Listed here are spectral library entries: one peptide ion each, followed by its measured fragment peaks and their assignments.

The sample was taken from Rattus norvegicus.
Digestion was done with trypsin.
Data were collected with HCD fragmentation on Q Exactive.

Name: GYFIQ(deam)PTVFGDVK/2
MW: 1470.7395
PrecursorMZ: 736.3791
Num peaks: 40
147.11 66 y1
155.08 209
175.12 90
193.10 450 a2
221.09 414 b2
228.14 63
233.16 367 int FI-CO
240.17 47
243.13 74 int IQ(deam)
244.09 73
246.18 146 y2
261.16 177 int FI
268.17 171
298.17 46 int PTV
300.82 52
323.14 183
343.16 134
350.13 97
353.26 64
368.16 591 b3
391.20 73
409.21 71
418.23 118 y4
437.21 51
453.25 48
565.30 274 y5
582.29 54
617.29 137 int PTVFGD
664.37 83 y6
716.36 51
844.45 55 y8-H2O
862.47 999 y8
973.50 180 y9-H2O
991.51 391 y9
1073.46 60
1104.59 229 y10
1137.47 43
1220.53 67
1251.66 48 y11
1284.51 55
Assignment confidence: very high, 99%

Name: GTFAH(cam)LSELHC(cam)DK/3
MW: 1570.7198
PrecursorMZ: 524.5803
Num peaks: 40
147.11 193 y1
159.08 248 b2
167.09 614
175.12 126
214.09 299
221.13 237
249.16 999
262.14 145 y2
266.12 300
276.06 111
277.16 407
280.18 108
288.13 181 b3-H2O
298.10 172
300.81 136
308.17 125
406.20 268
413.13 118 int HC(cam)D
413.19 377 int FAH(cam)
422.17 570 y3
424.23 121
477.24 662
526.28 150 int FAH(cam)L
543.26 152
559.23 396 y4
560.28 132
598.27 113 y9²⁺
624.27 325
672.31 160 y5
707.34 914 y11²⁺
742.35 118
771.34 858
807.40 110
849.43 112
870.40 191
871.41 123
888.38 322 y7
900.41 159 b8
934.40 228
1001.47 267 y8
Assignment confidence: high, 90%